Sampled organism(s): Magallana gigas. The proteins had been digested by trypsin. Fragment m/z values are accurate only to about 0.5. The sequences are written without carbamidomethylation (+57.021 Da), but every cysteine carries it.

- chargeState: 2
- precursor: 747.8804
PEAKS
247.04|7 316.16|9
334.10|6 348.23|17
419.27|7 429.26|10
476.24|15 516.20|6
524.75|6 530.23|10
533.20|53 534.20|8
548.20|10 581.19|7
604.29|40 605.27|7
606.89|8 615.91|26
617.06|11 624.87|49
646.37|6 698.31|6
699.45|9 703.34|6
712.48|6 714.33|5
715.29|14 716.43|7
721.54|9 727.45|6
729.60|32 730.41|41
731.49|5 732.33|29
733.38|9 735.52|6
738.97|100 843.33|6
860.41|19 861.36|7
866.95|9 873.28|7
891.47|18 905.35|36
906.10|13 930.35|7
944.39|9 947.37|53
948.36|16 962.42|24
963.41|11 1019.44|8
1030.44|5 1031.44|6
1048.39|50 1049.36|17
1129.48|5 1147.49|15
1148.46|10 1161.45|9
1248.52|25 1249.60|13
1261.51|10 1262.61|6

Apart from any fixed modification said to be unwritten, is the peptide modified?
No, none.

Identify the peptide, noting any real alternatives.
1. FVSLTSQQAGGANSK | 0.99

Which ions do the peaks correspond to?
b2: 247.04
b3-H2O: 316.16
b3: 334.10
y3: 348.23
b4-H2O: 429.26
y5: 476.24
y6-NH3: 516.20
y11++: 524.75
b5-H2O: 530.23
y6: 533.20
y6 isotope: 534.20
b5: 548.20
y12++: 581.19
y7: 604.29
y7 isotope: 605.27
y13-H2O++: 615.91
y13++: 624.87
y8-H2O: 714.33
y8-NH3: 715.29
y8-NH3 isotope: 716.43
y8: 732.33
y8 isotope: 733.38
prec-H2O++: 738.97
y9-NH3: 843.33
y9: 860.41
y9 isotope: 861.36
b8-H2O: 873.28
b8: 891.47
y10-NH3: 930.35
b9-H2O: 944.39
y10: 947.37
y10 isotope: 948.36
b9: 962.42
b9 isotope: 963.41
b10: 1019.44
y11-H2O: 1030.44
y11-NH3: 1031.44
y11: 1048.39
y11 isotope: 1049.36
b12-H2O: 1129.48
b12: 1147.49
b12 isotope: 1148.46
y12: 1161.45
y13: 1248.52
y13 isotope: 1249.60
b13: 1261.51
b13 isotope: 1262.61

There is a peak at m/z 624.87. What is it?
The ion observed at m/z 624.87 is y13++. It represents the last 13 residues (SLTSQQAGGANSK), charge 2+.

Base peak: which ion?
The annotation at m/z 738.97 is prec-H2O++, which stands for the whole peptide after loss of water.

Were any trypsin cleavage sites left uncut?
It has none.

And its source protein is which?
PID domain-containing protein (A0A8W8K5I0), residues 156 to 170; number of other genes with the same peptide: 1.